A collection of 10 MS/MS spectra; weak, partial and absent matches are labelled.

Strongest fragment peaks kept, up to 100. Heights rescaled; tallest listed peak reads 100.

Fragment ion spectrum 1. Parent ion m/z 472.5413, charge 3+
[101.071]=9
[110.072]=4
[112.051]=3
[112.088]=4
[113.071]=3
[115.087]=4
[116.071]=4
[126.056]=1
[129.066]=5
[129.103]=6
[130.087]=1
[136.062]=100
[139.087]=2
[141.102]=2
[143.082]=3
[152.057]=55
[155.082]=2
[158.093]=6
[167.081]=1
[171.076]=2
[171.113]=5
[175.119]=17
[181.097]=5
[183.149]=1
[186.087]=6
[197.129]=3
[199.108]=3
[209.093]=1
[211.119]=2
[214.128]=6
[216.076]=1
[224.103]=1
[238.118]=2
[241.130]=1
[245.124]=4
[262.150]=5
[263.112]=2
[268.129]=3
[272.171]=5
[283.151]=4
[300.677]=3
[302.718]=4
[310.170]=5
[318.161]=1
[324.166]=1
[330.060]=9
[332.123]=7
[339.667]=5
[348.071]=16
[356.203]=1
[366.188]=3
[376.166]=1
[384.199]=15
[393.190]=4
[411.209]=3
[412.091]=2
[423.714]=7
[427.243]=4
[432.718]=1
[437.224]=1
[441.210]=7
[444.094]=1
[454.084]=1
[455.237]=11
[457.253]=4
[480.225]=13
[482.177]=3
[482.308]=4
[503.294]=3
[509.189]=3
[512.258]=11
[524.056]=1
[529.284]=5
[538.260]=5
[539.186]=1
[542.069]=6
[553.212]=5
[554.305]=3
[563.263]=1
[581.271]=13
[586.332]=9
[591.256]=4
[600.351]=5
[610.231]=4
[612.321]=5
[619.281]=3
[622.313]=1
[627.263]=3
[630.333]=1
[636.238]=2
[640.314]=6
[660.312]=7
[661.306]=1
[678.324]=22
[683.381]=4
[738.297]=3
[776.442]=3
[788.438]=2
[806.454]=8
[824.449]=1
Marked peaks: y(1) +R 175.119, y(2) +S 262.150, y(3) +M 393.190, y(4) +S 480.225, y(5) +T 581.271, y(6) +P 678.324, y(6)++ 339.667, b(2) +RG 214.128, b(4) +S(ph)T 482.177, b(5) +A 553.212, b(6) +G 610.231, b(7) +Q 738.297, y(1)-NH3 158.093, y(2)-NH3 245.124, y(3)-NH3 376.166, y(5)-H2O 563.263, y(6)-H2O 660.312, y(6)-NH3 661.306, b(3)-H3PO4 283.151, b(4)-H3PO4 384.199, b(5)-H3PO4 455.237, b(6)-H3PO4 512.258, b(7)-H3PO4 640.314, imm. Q 101.071, imm. R-NH3 112.088
First choice: RGS(ph)TAGQPTSMSR, 0.75 or RGST(ph)AGQPTSMSR, 0.20
Same sequence; the site is what is uncertain.

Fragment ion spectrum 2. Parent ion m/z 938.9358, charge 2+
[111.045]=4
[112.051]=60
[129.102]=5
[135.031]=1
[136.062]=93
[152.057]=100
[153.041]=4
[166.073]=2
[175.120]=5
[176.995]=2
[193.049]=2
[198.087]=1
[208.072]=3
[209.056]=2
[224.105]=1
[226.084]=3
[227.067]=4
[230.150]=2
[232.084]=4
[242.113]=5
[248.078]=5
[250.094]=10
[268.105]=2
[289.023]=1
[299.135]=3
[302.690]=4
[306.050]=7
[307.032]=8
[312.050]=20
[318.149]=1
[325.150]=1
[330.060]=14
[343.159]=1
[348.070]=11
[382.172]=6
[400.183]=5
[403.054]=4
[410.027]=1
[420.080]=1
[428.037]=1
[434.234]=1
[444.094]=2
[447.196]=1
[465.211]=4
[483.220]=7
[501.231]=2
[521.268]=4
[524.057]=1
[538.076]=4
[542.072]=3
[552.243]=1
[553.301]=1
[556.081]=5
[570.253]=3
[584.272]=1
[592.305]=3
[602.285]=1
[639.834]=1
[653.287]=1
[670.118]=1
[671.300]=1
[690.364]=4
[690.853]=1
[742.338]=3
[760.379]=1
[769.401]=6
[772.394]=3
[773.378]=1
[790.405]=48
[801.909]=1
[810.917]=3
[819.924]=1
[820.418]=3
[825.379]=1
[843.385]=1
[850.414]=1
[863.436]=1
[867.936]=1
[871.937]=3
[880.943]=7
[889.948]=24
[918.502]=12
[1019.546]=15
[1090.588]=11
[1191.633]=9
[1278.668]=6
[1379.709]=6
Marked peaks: y(1) +R 175.120, y(4) +SAT 434.234, y(5) +S 521.268, y(6) +A 592.305, y(8) +PT 790.405, y(9) +K 918.502, y(10) +T 1019.546, y(11) +A 1090.588, y(12) +T 1191.633, y(13) +S 1278.668, y(13)++ 639.834, y(14) +T 1379.709, y(14)++ 690.364, y(16)++ +GT 769.401, y(17)++ +T 819.924, y(8)-H2O 772.394, y(8)-NH3 773.378, y(16)-H2O++ 760.379, y(17)-H2O++ 810.917, b(3)-H3PO4 242.113, b(4)-H3PO4 299.135, b(5)-H3PO4 400.183, b(6)-H3PO4 501.231, b(18)-NH3++ 843.385, parent-H3PO4++ 889.948
First choice: S(ph)ATGTTSTATKPTASSATR, 0.80 or SAT(ph)GTTSTATKPTASSATR, 0.15
Same sequence; the site is what is uncertain.

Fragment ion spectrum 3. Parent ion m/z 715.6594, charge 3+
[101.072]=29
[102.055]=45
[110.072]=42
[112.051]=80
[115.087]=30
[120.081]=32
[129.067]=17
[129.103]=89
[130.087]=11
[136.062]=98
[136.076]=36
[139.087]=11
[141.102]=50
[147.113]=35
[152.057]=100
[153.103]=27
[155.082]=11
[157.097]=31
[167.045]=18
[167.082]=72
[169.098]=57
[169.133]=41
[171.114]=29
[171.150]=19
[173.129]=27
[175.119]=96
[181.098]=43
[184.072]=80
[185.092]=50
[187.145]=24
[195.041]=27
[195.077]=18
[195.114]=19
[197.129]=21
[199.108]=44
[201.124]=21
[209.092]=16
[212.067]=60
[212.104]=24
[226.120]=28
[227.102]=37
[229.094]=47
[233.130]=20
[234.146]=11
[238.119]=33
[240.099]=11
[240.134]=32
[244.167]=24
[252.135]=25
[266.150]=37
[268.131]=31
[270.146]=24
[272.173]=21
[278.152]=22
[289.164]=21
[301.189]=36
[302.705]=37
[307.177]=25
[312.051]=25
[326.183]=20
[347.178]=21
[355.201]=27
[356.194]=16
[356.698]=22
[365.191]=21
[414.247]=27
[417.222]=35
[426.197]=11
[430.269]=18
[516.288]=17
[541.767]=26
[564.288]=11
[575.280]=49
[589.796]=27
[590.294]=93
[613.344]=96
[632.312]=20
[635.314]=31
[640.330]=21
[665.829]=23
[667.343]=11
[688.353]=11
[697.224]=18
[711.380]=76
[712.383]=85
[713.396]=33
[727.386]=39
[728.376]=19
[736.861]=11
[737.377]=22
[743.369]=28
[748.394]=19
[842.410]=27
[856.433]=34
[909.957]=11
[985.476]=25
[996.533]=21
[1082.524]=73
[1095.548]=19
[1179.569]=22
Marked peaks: y(1) +R 175.119, y(2) +N 289.164, y(3) +Q 417.222, y(4) +V 516.288, y(5) +P 613.344, y(5)++ 307.177, y(6) +N 727.386, y(7) +E 856.433, y(8) +E 985.476, y(9) +P 1082.524, y(9)++ 541.767, y(10) +P 1179.569, y(10)++ 590.294, b(2) +NN 229.094, y(12)-H3PO4++ 688.353, y(17)-H3PO4++ 909.957, b(2)-NH3 212.067, imm. Q 101.072, imm. E 102.055
First choice: NNPSTSALT(ph)PPEENPVQNR, 0.70 or NNPSTS(ph)ALTPPEENPVQNR, 0.10 or NNPS(ph)TSALTPPEENPVQNR, 0.10 or NNPST(ph)SALTPPEENPVQNR, 0.05
Same sequence; the site is what is uncertain.

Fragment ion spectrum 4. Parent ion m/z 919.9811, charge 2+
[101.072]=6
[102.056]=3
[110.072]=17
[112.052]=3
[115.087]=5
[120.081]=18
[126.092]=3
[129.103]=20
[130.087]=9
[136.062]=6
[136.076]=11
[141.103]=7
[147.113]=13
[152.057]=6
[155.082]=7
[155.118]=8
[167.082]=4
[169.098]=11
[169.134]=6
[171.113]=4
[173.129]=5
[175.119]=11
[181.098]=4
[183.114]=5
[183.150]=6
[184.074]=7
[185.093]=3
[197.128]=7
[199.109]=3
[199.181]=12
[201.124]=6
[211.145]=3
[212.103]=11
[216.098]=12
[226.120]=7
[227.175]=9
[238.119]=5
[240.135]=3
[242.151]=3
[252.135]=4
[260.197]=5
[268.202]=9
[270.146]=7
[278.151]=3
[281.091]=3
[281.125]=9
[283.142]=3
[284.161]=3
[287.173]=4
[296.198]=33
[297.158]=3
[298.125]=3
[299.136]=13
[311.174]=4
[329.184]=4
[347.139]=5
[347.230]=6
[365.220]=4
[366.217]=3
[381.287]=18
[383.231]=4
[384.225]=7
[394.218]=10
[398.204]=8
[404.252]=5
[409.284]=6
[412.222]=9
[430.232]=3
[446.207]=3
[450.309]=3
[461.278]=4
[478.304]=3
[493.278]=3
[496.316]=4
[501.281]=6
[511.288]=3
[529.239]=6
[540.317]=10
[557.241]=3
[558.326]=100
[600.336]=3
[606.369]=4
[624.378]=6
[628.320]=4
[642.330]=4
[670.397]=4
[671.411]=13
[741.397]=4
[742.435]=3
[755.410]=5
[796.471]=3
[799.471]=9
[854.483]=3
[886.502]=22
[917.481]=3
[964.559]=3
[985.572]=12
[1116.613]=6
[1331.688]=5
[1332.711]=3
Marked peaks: y(1) +K 147.113, y(2) +I 260.197, y(3) +S 347.230, y(4) +G 404.252, y(5) +G 461.278, y(6) +P 558.326, y(7) +L 671.411, y(9) +GA 799.471, y(10) +S 886.502, y(11) +V 985.572, y(12) +M 1116.613, y(14) +SQ 1331.688, b(2) +IL 227.175, y(1)-H2O 129.103, y(1)-NH3 130.087, y(6)-H2O 540.317, b(3)-H3PO4 296.198, b(4)-H3PO4 409.284, b(5)-H3PO4 496.316, b(6)-H3PO4 624.378, b(7)-H3PO4 755.410, b(8)-H3PO4 854.483, a(2) 199.181, internal-PG 155.082, internal-LS-CO 173.129, internal-LS-H2O 183.114, internal-LP-CO 183.150, internal-LS 201.124, internal-LP 211.145, internal-PGG 212.103, internal-SQ 216.098, internal-GAL 242.151, internal-LS(ph) 281.091, internal-PGGS 299.136, internal-LSQ-H2O 311.174, internal-LSQ 329.184, internal-SQM 347.139, internal-PGGSI 412.222, internal-SQMV 446.207, imm. Q 101.072, y(14) isotope 1332.711
First choice: ILS(ph)LSQMVSGALPGGSIK picked at isotope +1, 0.85 or ILSLS(ph)QMVSGALPGGSIK picked at isotope +1, 0.10
Same sequence; the site is what is uncertain.
Molecular formula: C77H137N20O27PS; Calculated mass: 1836.9420 Da

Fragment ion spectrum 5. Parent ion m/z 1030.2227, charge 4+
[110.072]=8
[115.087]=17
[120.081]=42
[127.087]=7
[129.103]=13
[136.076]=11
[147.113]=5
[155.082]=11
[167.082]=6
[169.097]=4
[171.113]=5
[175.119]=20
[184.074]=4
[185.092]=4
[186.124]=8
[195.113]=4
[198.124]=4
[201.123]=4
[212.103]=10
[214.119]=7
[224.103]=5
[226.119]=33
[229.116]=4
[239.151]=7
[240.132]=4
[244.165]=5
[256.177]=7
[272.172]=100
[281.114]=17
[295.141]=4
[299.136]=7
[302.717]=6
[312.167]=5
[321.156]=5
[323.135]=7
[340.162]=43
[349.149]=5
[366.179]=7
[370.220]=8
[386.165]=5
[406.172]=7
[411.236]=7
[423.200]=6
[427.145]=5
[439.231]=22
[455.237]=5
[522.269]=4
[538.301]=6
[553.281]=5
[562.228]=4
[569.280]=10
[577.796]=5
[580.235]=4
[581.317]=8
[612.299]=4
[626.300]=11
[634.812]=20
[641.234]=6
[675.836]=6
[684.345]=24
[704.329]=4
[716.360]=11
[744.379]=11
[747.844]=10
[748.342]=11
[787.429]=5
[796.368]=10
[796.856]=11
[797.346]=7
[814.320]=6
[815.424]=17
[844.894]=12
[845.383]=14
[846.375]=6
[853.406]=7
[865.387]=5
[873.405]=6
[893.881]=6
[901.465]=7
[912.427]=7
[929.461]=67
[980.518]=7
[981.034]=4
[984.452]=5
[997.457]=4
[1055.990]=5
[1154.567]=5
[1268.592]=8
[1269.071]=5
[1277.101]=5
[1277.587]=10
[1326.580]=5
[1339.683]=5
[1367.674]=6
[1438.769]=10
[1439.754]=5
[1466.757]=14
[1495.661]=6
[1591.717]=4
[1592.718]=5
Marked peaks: y(1) +R 175.119, y(2) +P 272.172, y(6) 814.320, y(15)++ 893.881, b(2) +VR 256.177, b(3) +N 370.220, b(5) +PN 581.317, b(6) +Y 744.379, b(7) +A 815.424, b(8) +N 929.461, b(10) +PQ 1154.567, b(10)++ 577.796, b(11) +N 1268.592, b(11)++ 634.812, b(12) +V 1367.674, b(12)++ 684.345, b(13) +V 1466.757, y(4)-H3PO4 455.237, y(5)-H3PO4 569.280, y(6)-H3PO4 716.360, y(7)-H3PO4 853.406, y(8)-H3PO4 984.452, y(13)-H3PO4++ 747.844, y(14)-H3PO4 1591.717, y(14)-H3PO4++ 796.368, y(15)-H3PO4++ 844.894, y(16)-H3PO4++ 873.405, y(20)-H3PO4++ 1055.990, y(25)-H3PO4++ 1277.101, b(2)-NH3 239.151, b(2)-NH3++ 120.081, b(8)-NH3 912.427, b(11)-NH3++ 626.300, b(12)-NH3++ 675.836, a(7) 787.429, a(8) 901.465, a(12) 1339.683, a(13) 1438.769, internal-GP-CO 127.087, internal-GP 155.082, internal-PS-H2O 167.082, internal-PS 185.092, internal-NV-CO 186.124, internal-PP 195.113, internal-PQ-CO 198.124, internal-NP 212.103, internal-NV 214.119, internal-PQ 226.119, internal-PSN 299.136, internal-NPQ 340.162, internal-NYA 349.149, internal-PGPN 366.179, internal-PSNS 386.165, internal-PGPNG 423.200, internal-PQNV 439.231, internal-PQNVV 538.301, imm. H 110.072, imm. Y 136.076, y(13)-H3PO4++ isotope 748.342, y(14)-H3PO4++ isotope 796.856, y(14)-H3PO4++ 2nd isotope 797.346, y(15)-H3PO4++ isotope 845.383, y(25)-H3PO4++ isotope 1277.587, a(13) isotope 1439.754, y(14)-H3PO4 isotope 1592.718
First choice: VRNPNYANPQNVVPSNSGPGPNGPPPPNAMMHFNNS(ph)PR picked at isotope +1, 0.90 or VRNPNYANPQNVVPSNSGPGPN(deam)GPPPPNAMMHFNNS(ph)PR, 0.05
The extra dalton could be deamidation or an isotope peak.
Molecular formula: C173H263N56O56PS2; Calculated mass: 4115.8633 Da

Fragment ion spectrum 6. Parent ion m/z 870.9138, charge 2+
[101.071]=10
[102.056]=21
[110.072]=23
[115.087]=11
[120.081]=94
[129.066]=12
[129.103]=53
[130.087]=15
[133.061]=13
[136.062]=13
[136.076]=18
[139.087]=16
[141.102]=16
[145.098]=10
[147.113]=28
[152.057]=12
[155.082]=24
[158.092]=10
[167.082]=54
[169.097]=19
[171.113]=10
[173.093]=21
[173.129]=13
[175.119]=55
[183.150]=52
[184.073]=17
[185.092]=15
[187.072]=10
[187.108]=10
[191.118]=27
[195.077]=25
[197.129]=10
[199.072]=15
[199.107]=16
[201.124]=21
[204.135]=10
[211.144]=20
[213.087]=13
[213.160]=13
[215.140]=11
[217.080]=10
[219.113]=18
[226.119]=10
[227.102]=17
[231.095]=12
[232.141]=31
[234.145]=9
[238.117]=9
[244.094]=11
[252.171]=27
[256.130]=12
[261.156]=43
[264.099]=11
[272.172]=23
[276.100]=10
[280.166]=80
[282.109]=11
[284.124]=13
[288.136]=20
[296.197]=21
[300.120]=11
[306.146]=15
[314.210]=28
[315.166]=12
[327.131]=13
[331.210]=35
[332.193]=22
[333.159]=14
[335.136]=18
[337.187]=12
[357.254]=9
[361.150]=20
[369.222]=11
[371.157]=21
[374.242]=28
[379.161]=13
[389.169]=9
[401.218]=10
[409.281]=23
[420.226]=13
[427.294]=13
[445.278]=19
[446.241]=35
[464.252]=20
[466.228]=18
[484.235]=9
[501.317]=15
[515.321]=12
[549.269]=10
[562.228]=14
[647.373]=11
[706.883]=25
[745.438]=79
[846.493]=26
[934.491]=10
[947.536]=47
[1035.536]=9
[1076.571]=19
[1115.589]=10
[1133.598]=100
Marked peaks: y(1) +R 175.119, y(2) +G 232.141, y(3) +V 331.210, y(5) +GI 501.317, y(7) +PF 745.438, y(8) +T 846.493, y(9) +T 947.536, y(10) +E 1076.571, y(11) +G 1133.598, b(2) +ET 231.095, y(1)-NH3 158.092, y(11)-H2O 1115.589, y(14)-H3PO4++ 706.883, b(2)-H2O 213.087, b(3)-H3PO4 300.120, a(1) 102.056, internal-GETT 389.169, imm. F 120.081
First choice: ETS(ph)PIGETTPFGIVGR, 0.98
Molecular formula: C73H118N19O28P; Calculated mass: 1739.8131 Da

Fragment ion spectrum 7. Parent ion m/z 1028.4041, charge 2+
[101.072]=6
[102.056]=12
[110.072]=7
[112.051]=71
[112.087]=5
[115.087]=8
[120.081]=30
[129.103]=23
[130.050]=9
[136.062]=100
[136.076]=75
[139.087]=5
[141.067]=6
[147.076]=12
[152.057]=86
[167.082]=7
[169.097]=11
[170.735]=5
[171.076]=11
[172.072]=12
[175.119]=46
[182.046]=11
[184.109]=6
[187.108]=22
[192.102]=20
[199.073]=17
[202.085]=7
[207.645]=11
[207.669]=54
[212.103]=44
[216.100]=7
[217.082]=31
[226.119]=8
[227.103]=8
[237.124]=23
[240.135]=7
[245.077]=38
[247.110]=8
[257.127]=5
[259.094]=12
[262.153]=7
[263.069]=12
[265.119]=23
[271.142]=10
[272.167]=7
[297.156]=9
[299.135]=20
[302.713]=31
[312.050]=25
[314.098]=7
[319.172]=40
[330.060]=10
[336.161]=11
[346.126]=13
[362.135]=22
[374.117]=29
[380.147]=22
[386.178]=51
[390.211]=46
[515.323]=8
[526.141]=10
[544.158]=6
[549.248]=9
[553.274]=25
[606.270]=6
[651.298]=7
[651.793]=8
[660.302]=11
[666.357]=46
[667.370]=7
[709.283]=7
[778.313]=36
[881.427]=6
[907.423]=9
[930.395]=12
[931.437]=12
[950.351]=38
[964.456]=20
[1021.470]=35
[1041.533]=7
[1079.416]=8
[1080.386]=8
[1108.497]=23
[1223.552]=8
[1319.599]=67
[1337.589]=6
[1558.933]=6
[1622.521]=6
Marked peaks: none made
First choice: unassigned

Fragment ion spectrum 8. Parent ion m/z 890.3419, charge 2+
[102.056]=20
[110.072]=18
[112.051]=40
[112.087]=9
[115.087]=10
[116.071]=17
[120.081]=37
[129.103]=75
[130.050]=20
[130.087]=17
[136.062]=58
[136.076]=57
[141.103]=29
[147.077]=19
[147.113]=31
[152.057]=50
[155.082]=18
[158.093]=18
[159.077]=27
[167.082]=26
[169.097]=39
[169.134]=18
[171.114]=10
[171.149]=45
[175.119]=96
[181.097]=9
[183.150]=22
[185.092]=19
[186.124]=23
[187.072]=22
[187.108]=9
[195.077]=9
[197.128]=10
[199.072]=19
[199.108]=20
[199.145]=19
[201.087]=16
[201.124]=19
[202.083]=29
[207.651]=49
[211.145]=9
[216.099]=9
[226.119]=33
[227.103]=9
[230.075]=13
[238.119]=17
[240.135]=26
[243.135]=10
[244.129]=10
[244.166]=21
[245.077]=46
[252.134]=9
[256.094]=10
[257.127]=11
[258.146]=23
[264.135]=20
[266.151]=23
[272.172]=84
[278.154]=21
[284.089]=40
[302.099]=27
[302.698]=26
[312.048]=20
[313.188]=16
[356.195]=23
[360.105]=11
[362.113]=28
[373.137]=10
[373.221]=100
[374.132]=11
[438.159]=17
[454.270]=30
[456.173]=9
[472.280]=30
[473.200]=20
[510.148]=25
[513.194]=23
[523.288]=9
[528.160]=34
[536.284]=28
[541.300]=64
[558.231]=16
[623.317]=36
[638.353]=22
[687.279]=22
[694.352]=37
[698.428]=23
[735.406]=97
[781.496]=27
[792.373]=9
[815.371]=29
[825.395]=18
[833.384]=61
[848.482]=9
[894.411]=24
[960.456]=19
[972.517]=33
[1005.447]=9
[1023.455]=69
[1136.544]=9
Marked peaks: y(1) +R 175.119, y(3) +PT 373.221, y(4) +Y 536.284, y(5) +S 623.317, y(6) +A 694.352, y(7) +M 825.395, b(2) +EG 187.072, b(3) +D 302.099, y(1)-NH3 158.093, y(3)-NH3 356.195, y(8)-H3PO4 894.411, y(9)-H3PO4 1023.455, y(10)-H3PO4 1136.544, b(3)-H2O 284.089, b(5)-H2O 528.160, a(1) 102.056, a(2) 159.077, internal-DED 360.105, imm. R-NH3 112.087, imm. Y 136.076
First choice: EGDEDIES(ph)MASYPTR, 0.99
Molecular formula: C69H107N18O33PS; Calculated mass: 1778.6706 Da

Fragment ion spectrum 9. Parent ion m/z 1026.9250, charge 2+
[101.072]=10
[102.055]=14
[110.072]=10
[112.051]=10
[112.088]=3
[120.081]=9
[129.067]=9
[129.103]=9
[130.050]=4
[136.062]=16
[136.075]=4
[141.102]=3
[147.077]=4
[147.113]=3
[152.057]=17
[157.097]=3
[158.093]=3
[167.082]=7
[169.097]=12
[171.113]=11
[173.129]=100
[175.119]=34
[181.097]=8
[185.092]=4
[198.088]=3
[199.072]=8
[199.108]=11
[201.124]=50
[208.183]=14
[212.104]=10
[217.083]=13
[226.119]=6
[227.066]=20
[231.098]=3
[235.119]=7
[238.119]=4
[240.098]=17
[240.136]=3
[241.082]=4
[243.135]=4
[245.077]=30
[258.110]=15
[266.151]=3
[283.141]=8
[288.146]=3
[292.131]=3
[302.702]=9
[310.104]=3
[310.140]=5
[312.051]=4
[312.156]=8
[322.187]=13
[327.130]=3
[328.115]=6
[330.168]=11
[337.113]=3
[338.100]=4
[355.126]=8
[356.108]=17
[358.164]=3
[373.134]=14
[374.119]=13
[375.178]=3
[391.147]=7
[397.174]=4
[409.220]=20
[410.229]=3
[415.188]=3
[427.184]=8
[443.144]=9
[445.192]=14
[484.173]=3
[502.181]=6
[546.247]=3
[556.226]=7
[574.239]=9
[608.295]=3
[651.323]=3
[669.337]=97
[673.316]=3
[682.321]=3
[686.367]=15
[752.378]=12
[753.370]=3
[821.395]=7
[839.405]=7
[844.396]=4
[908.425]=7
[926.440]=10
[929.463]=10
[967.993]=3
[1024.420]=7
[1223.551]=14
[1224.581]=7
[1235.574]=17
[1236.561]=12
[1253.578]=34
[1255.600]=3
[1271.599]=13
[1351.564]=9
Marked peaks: y(1) +R 175.119, y(2) +F 322.187, y(3) +S 409.220, y(5) +PY 669.337, y(8) +SST(ph) 1024.420, y(11) +PTE 1351.564, b(2) +SI 201.124, b(3) +E 330.168, b(4) +D 445.192, b(5) +E 574.239, y(1)-NH3 158.093, y(5)-H2O 651.323, y(6)-H3PO4 752.378, y(7)-H3PO4 839.405, y(8)-H3PO4 926.440, y(11)-H3PO4 1253.578, b(3)-H2O 312.156, b(4)-H2O 427.184, b(5)-H2O 556.226, a(2) 173.129, a(5) 546.247, internal-PT-CO 171.113, internal-PT-H2O 181.097, internal-ES-H2O 199.072, internal-PT 199.108, internal-ES 217.083, internal-QP 226.119, internal-ED-H2O 227.066, internal-TE 231.098, internal-EQ-H2O 240.098, internal-IE 243.135, internal-ED 245.077, internal-EQ 258.110, internal-DEQ-H2O 355.126, internal-EDE-H2O 356.108, internal-IED 358.164, internal-DEQ 373.134, internal-EDE 374.119, internal-PTES 415.188, internal-EDEQ 502.181, imm. Q 101.072, imm. E 102.055, imm. R-NH3 112.088, imm. F 120.081, imm. Y 136.075, y(3) isotope 410.229, y(6)-H3PO4 isotope 753.370
First choice: SIEDEQPTESST(ph)PYSFR, 0.90 or SIEDEQPTESS(ph)TPYSFR, 0.05
Same sequence; the site is what is uncertain.
Molecular formula: C84H126N21O37P; Calculated mass: 2051.8361 Da

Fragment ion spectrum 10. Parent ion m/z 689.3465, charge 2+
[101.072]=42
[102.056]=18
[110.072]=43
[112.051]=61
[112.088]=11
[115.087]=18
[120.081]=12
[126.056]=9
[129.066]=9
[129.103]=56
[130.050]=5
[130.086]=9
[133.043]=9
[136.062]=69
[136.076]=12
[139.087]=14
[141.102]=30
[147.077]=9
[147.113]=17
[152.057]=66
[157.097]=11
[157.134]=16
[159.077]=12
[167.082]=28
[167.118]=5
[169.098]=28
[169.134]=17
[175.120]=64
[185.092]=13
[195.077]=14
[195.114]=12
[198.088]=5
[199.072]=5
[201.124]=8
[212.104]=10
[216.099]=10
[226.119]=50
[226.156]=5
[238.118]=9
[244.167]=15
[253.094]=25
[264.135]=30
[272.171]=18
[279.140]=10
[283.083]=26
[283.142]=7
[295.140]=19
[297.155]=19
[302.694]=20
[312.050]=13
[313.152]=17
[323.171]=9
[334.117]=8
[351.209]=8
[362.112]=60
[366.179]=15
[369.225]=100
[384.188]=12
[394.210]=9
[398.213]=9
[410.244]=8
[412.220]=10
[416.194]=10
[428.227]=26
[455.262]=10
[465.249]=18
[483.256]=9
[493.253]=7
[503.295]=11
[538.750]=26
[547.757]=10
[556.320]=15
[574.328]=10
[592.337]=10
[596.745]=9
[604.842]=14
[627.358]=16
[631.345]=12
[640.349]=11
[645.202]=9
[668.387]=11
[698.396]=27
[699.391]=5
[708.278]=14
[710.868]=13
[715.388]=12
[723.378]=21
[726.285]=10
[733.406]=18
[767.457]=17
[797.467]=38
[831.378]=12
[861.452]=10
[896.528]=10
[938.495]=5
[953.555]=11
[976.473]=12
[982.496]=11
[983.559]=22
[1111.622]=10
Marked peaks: y(1) +R 175.120, b(2) +AP 169.098, b(3) +Q 297.155, b(4) +S 384.188, b(5) +V 483.256, y(4)-H3PO4 428.227, y(5)-H3PO4 556.320, y(6)-H3PO4 627.358, y(7)-H3PO4 698.396, y(8)-H3PO4 797.467, y(9)-H3PO4 896.528, y(10)-H3PO4 983.559, y(11)-H3PO4 1111.622, y(12)-H3PO4++ 604.842, b(4)-H2O 366.179, b(5)-H2O 465.249, a(2) 141.102, a(5) 455.262, internal-PQS-H2O 295.140, internal-PQS 313.152, internal-PQSV 412.220, imm. Q 101.072, imm. R-NH3 112.088, y(7)-H3PO4 isotope 699.391
First choice: APQSVVAAKPSS(ph)R, 0.65 or APQSVVAAKPS(ph)SR, 0.35
Same sequence; the site is what is uncertain.

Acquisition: The sample was obtained from Neurospora crassa. Note that the instrument was Q Exactive.